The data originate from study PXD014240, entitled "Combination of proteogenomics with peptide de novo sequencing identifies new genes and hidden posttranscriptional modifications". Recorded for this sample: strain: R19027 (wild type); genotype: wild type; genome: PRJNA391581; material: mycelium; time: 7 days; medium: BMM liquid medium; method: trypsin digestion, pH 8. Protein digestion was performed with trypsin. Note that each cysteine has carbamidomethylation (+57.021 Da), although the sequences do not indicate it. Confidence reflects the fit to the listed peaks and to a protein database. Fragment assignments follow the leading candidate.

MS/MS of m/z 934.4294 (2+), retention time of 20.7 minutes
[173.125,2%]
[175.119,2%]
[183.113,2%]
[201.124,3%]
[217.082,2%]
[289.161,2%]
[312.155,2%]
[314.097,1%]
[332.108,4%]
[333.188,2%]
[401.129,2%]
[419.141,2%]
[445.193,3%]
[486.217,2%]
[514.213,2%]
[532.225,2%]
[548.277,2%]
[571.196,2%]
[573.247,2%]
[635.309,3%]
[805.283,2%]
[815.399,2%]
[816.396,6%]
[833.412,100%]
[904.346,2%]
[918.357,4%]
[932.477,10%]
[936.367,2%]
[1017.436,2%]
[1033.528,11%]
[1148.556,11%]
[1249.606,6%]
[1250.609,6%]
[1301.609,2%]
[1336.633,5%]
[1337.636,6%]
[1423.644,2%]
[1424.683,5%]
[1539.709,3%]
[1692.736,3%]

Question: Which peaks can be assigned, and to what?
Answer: y8+ (833.412), y10+ (1033.528), y11+ (1148.556), y9+ (932.477), y12+ iso1 (1250.609), y12+ (1249.606), y13+ iso1 (1337.636), y13+ (1336.633), SED internal (332.108), b9-H2O+ (918.357), b2+ (201.124), y6+ (635.309), b4+ (445.193), SEDS internal (419.141), y5+ (548.277), SE internal (217.082), b5+ (532.225), y8-H2O+ (815.399), b3-H2O+ (312.155), b5-H2O+ (514.213), y3+ (333.188), b2-H2O+ (183.113), b10-H2O+ (1017.436), y1+ (175.119), a2+ (173.125), SED-H2O internal (314.097)

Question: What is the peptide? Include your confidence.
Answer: {"ISEDSSTDTVPTSNTASR": "high, 99%"}

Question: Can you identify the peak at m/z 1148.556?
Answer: m/z 1148.556 = y11+; the last 11 residues (DTVPTSNTASR), charge 1+.